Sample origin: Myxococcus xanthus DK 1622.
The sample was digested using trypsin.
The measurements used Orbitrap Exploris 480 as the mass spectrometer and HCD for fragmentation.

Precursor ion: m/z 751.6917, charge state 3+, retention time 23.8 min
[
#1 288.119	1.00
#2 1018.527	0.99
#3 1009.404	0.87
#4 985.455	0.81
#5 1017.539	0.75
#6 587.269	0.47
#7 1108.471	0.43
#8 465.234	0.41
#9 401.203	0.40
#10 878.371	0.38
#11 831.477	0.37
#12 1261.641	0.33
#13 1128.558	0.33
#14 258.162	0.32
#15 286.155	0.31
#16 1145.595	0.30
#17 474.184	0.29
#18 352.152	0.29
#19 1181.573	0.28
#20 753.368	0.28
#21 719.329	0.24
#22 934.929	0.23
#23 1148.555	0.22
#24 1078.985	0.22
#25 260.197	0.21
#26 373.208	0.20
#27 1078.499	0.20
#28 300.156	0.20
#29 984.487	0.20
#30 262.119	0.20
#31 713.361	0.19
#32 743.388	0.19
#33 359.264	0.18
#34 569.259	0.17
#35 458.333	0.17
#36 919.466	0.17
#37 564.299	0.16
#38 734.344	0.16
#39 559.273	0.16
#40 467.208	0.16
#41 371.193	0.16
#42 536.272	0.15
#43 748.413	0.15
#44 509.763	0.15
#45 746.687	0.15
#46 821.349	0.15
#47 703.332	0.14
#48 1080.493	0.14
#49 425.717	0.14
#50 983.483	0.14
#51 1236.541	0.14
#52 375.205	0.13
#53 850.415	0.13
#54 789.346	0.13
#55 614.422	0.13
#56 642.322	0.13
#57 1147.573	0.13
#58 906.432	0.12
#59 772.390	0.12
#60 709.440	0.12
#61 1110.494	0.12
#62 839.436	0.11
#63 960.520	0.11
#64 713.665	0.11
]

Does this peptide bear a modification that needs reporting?
Yes, carbamidomethylation on C15.

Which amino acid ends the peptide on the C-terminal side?
Lysine, K.

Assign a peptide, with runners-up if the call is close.
TFDRDADGMVQGEGC(cam)GVVVLK (prob. 99%)

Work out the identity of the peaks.
y2 260.20
y3 359.26
y4 458.33
y11-H2O^2+ 564.30
y6 614.42
b7 821.35
y8 831.48
b8 878.37
y9 960.52
b9 1009.40
y10 1017.54
b10 1108.47
y11-NH3 1128.56
y11 1145.60
b11 1236.54